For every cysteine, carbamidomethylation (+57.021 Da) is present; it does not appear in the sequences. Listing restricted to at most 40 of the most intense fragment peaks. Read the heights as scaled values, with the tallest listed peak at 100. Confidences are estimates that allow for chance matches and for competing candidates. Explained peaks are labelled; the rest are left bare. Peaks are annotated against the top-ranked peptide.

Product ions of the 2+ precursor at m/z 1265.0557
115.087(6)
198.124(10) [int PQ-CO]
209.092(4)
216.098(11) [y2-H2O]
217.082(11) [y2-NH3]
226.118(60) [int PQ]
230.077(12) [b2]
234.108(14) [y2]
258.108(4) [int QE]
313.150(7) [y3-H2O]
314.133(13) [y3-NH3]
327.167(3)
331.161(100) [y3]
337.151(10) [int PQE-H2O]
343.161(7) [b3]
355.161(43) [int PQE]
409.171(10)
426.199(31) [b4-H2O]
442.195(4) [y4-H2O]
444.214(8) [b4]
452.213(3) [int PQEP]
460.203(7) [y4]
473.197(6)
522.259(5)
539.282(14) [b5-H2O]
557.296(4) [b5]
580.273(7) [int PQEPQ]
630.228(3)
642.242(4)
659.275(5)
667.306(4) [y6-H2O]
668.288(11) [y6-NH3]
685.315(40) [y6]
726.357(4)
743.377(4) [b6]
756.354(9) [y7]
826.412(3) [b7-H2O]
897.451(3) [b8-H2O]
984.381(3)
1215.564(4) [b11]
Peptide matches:
  DNLTLWTADNAGEEGGEAPQEPQS (0.90)
Formula: C105H157N29O44 | Theoretical neutral mass: 2528.0939 Da | Mass error: +1.2 ppm | Matched intensity: 90% | Measured neutral mass: 2528.097 Da | Stretches of unproven order: D1-N2, T7-A11, G12-E17, P19-Q20, Q23-S24

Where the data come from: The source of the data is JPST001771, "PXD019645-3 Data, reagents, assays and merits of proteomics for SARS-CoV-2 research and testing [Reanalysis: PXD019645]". Recorded for this sample: material: cells. Digest: trypsin. Instrument: Orbitrap Fusion Lumos.